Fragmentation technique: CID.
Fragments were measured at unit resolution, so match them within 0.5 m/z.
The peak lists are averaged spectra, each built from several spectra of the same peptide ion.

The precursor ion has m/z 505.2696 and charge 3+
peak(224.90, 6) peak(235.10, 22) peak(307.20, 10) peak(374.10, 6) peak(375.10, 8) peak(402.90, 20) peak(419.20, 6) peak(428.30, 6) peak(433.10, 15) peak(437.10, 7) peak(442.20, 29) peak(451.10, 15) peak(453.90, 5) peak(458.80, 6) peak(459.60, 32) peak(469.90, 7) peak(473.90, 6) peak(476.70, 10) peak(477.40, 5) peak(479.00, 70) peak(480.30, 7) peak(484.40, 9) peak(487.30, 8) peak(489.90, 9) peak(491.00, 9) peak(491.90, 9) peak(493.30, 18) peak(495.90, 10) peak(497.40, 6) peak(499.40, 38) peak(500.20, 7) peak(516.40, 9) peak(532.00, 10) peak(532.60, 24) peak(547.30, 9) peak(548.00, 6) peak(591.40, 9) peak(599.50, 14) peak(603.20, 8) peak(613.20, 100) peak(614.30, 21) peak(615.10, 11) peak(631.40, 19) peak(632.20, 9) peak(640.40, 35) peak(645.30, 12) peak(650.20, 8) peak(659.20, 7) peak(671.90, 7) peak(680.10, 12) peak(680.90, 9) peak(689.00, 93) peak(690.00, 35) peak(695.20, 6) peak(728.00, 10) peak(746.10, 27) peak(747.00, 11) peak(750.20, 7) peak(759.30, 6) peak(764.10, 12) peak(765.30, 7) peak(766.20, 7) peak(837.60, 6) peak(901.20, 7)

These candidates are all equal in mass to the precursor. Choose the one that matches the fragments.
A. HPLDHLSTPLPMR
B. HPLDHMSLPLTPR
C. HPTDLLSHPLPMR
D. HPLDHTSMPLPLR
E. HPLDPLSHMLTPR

Choice C, HPTDLLSHPLPMR. Match counts for b and y ions: 10 for A, 3 for B, 15 for C, 4 for D and 4 for E.

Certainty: 99%
Identified fragments:
- y3, 402.90
- y4, 516.40
- y5, 613.20
- y5 2+, 307.20
- y6, 750.20
- y7 2+, 419.20
- y9 2+, 532.60
- y11 2+, 640.40
- y12 2+, 689.00
- y12 3+, 459.60
- b2, 235.10
- b7, 764.10
- b8, 901.20
- b4-H2O, 433.10
- b6-H2O, 659.20
- b8-H2O 2+, 442.20
- b10-H2O 2+, 547.30
- b4 or b8 2+, 451.10
- parent-H2O 3+, 499.40
- y5 isotope, 614.30